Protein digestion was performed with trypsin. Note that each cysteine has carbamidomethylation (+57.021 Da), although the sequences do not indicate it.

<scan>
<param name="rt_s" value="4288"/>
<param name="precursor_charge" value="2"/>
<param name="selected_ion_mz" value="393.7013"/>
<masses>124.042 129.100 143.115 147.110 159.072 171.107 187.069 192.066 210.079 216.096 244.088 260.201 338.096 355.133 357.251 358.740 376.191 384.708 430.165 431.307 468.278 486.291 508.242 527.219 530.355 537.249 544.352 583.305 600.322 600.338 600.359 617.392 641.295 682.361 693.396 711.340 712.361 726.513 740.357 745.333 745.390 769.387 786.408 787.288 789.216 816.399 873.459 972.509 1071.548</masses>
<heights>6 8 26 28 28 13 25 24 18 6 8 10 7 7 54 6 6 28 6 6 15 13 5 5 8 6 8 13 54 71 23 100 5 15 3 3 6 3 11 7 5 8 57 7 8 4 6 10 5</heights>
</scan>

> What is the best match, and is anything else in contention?
GENEPLK [99%]

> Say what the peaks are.
y1 at 147.11, b2 at 187.07, y2 at 260.20, y3 at 357.25, b4 at 430.17, y4-H2O at 468.28, y4 at 486.29, b5 at 527.22, y5-NH3 at 583.31, y5 at 600.34, y6-NH3 at 712.36

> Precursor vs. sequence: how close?
From the calculated m/z, 393.7032, an error of -4.9 ppm follows.

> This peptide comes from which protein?
Acetyl-coenzyme A synthetase (acsA, A0AAD1DBD0, Helicobacter pylori), residues 374 to 380; it is shared, with other genes numbering 4.